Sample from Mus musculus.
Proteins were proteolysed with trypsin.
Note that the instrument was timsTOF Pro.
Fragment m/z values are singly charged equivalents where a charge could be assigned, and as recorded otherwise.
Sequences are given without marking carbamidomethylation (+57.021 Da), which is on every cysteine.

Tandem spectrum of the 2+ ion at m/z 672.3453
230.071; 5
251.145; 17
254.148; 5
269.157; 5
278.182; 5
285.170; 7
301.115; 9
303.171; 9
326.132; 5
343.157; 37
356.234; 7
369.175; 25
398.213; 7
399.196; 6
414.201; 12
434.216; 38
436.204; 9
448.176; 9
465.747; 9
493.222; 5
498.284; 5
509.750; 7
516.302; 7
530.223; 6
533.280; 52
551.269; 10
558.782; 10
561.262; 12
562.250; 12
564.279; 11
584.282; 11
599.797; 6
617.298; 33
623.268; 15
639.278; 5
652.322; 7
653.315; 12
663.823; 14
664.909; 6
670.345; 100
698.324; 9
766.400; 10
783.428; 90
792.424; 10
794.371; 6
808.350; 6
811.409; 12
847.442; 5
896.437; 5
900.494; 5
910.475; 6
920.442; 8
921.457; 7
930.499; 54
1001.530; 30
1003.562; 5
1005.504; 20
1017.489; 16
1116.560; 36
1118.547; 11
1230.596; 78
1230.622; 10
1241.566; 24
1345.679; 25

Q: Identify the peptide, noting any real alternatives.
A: INDAFLHVMQR
Conf.: almost certain, 99%

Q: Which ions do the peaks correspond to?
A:
  670.35 y5
  783.43 y6
  1230.60 y10
  930.50 y7
  533.28 y4
  434.22 y3
  343.16 b3
  1116.56 y9
  1001.53 y8
  663.82 precursor-NH3++
  561.26 b5
  653.32 y5-NH3
  811.41 b7
  414.20 b4
  558.78 y9++
  766.40 y6-NH3
  301.12 int. NDA
  465.75 y7++
  910.48 b8
  794.37 b7-NH3
  326.13 b3-NH3

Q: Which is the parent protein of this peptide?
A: Quinone oxidoreductase-like protein 2 (Cryzl2, Q3UNZ8), residues 329 to 339.

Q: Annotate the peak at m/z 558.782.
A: Peak m/z 558.782 -> y9++: the last 9 residues (DAFLHVMQR), charge 2+.

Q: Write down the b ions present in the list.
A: b3, b4, b5, b7 and b8.

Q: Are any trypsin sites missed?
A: No, none.